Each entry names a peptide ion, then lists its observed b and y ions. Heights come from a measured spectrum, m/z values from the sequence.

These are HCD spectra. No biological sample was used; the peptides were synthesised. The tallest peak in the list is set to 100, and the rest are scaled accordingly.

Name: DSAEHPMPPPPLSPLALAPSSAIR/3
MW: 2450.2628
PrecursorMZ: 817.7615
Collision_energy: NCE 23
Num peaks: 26
175.119 5 y1
433.179 5 b8(2+)
481.705 13 b9(2+)
530.232 22 b10(2+)
548.330 77 y11(2+)
578.758 12 b11(2+)
591.846 26 y12(2+)
630.357 100 y6
635.300 16 b12(2+)
678.816 28 b13(2+)
701.394 59 y7
727.343 12 b14(2+)
768.298 14 b7
783.885 24 b15(2+)
814.478 49 y8
819.403 65 b16(2+)
842.493 9 y17(2+)
875.945 43 b17(2+)
885.515 28 y9
911.464 45 b18(2+)
962.404 4 b9
998.599 4 y10
1095.652 24 y11
1182.684 5 y12
1269.593 13 b12
1356.625 15 b13

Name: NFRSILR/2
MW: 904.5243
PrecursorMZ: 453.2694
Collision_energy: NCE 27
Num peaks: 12
175.119 100 y1
262.119 10 b2
288.203 10 y2
309.672 2 b5(2+)
322.714 6 y5(2+)
396.248 10 y6(2+)
401.287 6 y3
418.220 12 b3
488.319 41 y4
505.252 4 b4
618.336 26 b5
731.420 69 b6

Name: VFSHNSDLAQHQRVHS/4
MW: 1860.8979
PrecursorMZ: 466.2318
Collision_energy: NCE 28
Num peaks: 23
243.109 12 y2
247.144 6 b2
382.202 10 y6(2+)
394.172 3 b7(2+)
446.231 5 y7(2+)
481.749 10 y8(2+)
498.278 4 y4
507.583 2 b13(3+)
510.250 64 y13(3+)
538.291 20 y9(2+)
539.261 71 y14(3+)
585.278 2 b5
588.284 100 y15(3+)
595.805 11 y10(2+)
626.337 13 y5
639.321 18 y11(2+)
696.342 47 y12(2+)
760.871 3 b13(2+)
763.396 14 y6
764.872 9 y13(2+)
787.337 2 b7
891.454 4 y7
962.492 2 y8